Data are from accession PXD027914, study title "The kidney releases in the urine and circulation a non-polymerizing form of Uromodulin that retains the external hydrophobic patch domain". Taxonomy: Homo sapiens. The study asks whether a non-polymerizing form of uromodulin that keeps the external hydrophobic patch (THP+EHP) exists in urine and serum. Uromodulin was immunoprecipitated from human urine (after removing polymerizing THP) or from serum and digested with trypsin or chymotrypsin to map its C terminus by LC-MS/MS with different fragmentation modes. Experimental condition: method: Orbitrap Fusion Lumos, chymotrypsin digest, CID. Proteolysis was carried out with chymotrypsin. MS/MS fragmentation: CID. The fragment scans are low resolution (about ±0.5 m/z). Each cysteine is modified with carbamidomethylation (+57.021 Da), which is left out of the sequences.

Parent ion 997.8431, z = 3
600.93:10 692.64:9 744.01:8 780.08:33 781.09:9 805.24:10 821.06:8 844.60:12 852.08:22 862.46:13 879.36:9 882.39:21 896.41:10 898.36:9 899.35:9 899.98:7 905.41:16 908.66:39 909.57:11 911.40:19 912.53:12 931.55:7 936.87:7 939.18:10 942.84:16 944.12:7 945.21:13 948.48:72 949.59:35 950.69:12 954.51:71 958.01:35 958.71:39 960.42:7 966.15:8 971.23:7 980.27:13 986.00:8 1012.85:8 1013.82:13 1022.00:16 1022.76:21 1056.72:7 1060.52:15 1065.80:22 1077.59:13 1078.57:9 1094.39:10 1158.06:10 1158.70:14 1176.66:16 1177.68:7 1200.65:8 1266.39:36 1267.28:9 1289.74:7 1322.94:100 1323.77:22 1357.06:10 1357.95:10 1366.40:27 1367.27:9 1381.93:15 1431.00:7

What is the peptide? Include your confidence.
TKTEELNREVATNSELVQSGKSEISEL (confidence 0.99)

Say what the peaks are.
b(24)^2 = 1322.94, b(26)^3 or b(8)-H2O = 954.51, b(16)^2 = 908.66, b(23)^2 = 1266.39, b(17)^2 = 958.01, b(25)^2 = 1366.40, b(15)^2 or y(16)-H2O^2 = 852.08, b(19)^2 = 1065.80, b(25)^3 = 911.40, b(18)^2 = 1022.00, y(11) = 1176.66, y(10)-NH3 = 1060.52, y(25)^2 = 1381.93, y(10) = 1077.59, y(8) = 862.46, b(20)^2 = 1094.39, b(10)^2 = 600.93, y(17)^2 = 896.41, b(21)^2 = 1158.06, y(10) M+1 = 1078.57, b(13)^2 = 744.01, b(10) = 1200.65, y(9)-H2O = 931.55, b(19)-H2O^2 = 1056.72, b(26)^2 = 1431.00, y(12) = 1289.74, y(11) M+1 = 1177.68

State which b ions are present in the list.
b10, b13, b16, b17, b18, b19, b20, b21, b23, b24, b25 and b26.

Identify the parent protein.
Keratin, type I cytoskeletal 14 (KRT14, P02533), residues 308 to 334.

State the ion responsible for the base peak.
That's b(24)^2 at m/z 1322.94, in other words the first 24 residues (TKTEELNREVATNSELVQSGKSEI), charge 2+.